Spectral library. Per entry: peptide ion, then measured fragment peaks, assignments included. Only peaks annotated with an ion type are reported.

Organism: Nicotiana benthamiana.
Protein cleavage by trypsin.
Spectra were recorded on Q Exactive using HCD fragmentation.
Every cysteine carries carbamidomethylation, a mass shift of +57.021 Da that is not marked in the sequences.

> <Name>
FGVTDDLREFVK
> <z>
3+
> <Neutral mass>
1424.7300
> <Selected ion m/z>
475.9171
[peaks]
157.097 [17] (int GV),
173.128 [8] (int VT-CO),
177.101 [21] (a2),
201.123 [15] (int VT),
205.097 [46] (b2),
217.081 [6] (int TD),
246.181 [21] (y2),
258.144 [8] (int GVT),
332.109 [7] (int TDD),
393.250 [7] (y3),
396.242 [34] (y6(2+)),
453.756 [14] (y7(2+)),
511.267 [9] (y8(2+)),
522.300 [16] (y4),
546.302 [7] (int LREF),
561.793 [83] (y9(2+)),
611.326 [38] (y10(2+)),
630.829 [7] (y11-H2O(2+)),
639.836 [100] (y11(2+)),
730.340 [6] (b7-H2O),
791.477 [26] (y6),
906.508 [21] (y7),
1005.500 [6] (a9),
1021.528 [22] (y8),
1033.490 [32] (b9),
1104.571 [14] (y9-H2O),
1122.583 [48] (y9)
Est. probability: 99%

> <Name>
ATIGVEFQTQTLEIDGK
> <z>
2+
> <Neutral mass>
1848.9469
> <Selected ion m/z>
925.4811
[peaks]
204.134 [33] (y2),
268.166 [58] (b3-H2O),
319.160 [55] (y3),
343.197 [75] (b4),
424.252 [36] (b5-H2O),
432.246 [38] (y4),
442.269 [40] (b5),
561.293 [51] (y5),
775.423 [33] (y7),
1004.524 [66] (y9),
1132.584 [39] (y10),
1279.652 [88] (y11),
1408.692 [100] (y12)
Est. probability: 99%

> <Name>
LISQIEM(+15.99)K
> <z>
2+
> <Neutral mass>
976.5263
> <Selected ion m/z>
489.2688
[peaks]
199.180 [100] (a2),
227.175 [20] (b2),
230.149 [6] (y2-CH4SO),
276.136 [4] (y2-H2O),
294.148 [21] (y2),
329.180 [10] (int ISQ),
359.192 [4] (y3-CH4SO),
390.169 [3] (int IEM(+15.99)),
405.177 [12] (y3-H2O),
423.189 [12] (y3),
458.224 [7] (int SQIE),
472.275 [9] (y4-CH4SO),
536.271 [20] (y4),
647.311 [5] (y5-NH3),
664.334 [5] (y5),
687.365 [71] (y6-CH4SO),
751.363 [82] (y6),
800.446 [7] (y7-CH4SO),
864.448 [8] (y7)
Est. probability: 99%

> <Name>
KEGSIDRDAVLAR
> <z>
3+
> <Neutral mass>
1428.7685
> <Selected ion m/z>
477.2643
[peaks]
158.092 [4] (y1-NH3),
175.119 [19] (y1),
229.132 [3] (y2-NH3),
240.134 [9] (b2-H2O),
246.158 [3] (y2),
342.216 [2] (y3-NH3),
359.240 [4] (y3),
400.740 [14] (y7(2+)),
471.588 [22] (prec-NH3(3+)),
471.923 [23] (prec-NH3(3+) M+1),
514.795 [3] (y9(2+)),
529.345 [9] (y5),
558.310 [5] (y10(2+)),
586.823 [73] (y11(2+)),
642.339 [12] (y12-H2O(2+)),
651.344 [100] (y12(2+)),
898.474 [6] (y8-NH3)
Est. probability: 99%